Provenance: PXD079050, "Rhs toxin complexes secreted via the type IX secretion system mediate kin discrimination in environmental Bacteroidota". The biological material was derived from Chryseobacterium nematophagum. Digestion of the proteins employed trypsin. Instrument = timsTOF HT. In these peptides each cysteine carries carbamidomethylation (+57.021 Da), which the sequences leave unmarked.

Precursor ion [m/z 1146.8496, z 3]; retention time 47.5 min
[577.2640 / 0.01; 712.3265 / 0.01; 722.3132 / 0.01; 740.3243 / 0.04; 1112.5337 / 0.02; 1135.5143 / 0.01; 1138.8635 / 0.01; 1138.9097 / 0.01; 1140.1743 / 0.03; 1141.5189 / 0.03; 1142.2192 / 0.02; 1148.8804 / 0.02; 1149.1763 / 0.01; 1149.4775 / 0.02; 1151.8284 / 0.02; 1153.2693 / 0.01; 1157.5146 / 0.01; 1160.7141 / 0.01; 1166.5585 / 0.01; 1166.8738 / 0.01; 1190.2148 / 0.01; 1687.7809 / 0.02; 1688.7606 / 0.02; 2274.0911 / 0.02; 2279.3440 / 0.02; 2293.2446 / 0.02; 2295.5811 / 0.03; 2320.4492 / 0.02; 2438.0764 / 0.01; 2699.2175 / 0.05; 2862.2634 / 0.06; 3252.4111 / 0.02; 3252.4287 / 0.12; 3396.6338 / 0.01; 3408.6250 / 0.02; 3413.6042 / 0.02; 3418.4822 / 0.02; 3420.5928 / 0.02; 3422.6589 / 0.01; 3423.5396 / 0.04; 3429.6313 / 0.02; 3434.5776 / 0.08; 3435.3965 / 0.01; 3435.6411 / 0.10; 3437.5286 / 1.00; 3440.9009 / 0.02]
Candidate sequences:
1. SVFGGEYPYIGTFGEM[+15.9949]PPTDGQEISEEDKDK, low, 60%
2. something else, low, 40%
Labelled peaks: 1687.78 = y15; 2699.22 = y24; 2862.26 = y25; 3252.43 = y29; 577.26 = b6; 740.32 = b7; 722.31 = b7-H2O